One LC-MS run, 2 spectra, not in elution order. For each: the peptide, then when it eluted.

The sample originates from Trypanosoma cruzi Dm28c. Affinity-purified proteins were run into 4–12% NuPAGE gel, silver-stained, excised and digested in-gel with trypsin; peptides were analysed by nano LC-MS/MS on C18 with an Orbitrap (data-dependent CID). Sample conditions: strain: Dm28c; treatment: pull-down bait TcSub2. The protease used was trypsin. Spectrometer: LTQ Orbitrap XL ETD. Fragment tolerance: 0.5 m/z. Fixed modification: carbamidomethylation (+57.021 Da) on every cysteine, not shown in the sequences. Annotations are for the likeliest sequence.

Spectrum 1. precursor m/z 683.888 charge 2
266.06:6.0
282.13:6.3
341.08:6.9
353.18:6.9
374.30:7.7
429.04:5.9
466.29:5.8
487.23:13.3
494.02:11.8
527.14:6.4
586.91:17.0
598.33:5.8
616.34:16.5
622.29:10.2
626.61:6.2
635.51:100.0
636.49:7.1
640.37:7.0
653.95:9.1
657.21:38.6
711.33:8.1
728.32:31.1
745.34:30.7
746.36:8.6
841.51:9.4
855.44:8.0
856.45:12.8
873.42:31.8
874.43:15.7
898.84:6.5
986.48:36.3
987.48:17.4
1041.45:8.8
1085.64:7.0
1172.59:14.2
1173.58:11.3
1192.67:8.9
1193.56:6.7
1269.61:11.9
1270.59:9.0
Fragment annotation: 374.30 (y3+), 487.23 (y4+), 616.34 (y5+), 745.34 (y6+), 873.42 (y7+), 986.48 (y8+), 494.02 (y8++), 1085.64 (y9+), 1172.59 (y10+), 586.91 (y10++), 1269.61 (y11+), 635.51 (y11++), 282.13 (b3+), 622.29 (b6+), 1192.67 (b11+), 598.33 (y5-H2O+), 728.32 (y6-NH3+), 855.44 (y7-H2O+), 856.45 (y7-NH3+), 353.18 (a4+), 466.29 (a5+), 746.36 (y6+ M+1), 874.43 (y7+ M+1), 987.48 (y8+ M+1), 1173.58 (y10+ M+1), 1193.56 (b11+ M+1), 1270.59 (y11+ M+1)
Ranking:
  PPSVLQEELAKR: 99%
RT (min): 39.8

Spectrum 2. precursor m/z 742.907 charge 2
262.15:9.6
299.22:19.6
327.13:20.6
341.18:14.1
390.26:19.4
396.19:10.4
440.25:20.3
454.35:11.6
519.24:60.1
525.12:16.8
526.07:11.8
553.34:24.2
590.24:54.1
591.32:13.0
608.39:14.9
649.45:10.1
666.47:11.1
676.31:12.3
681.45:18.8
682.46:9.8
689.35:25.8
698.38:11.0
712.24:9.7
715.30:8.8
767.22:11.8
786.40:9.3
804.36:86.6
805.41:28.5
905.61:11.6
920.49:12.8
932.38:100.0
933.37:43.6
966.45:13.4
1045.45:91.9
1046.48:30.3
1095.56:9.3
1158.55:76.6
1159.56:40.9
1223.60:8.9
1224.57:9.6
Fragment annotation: 262.15 (y2+), 390.26 (y3+), 519.24 (y4+), 590.24 (y5+), 689.35 (y6+), 804.36 (y7+), 932.38 (y8+), 1045.45 (y9+), 1158.55 (y10+), 327.13 (b4+), 440.25 (b5+), 553.34 (b6+), 681.45 (b7+), 966.45 (b10+), 1095.56 (b11+), 1223.60 (b12+), 786.40 (y7-H2O+), 698.38 (y13-H2O++), 299.22 (a4+), 591.32 (y5+ M+1), 682.46 (b7+ M+1), 805.41 (y7+ M+1), 933.37 (y8+ M+1), 1046.48 (y9+ M+1), 1159.56 (y10+ M+1)
Ranking:
  AVGVILQS(+27.99)VAEQSR: 90%
RT (min): 53.2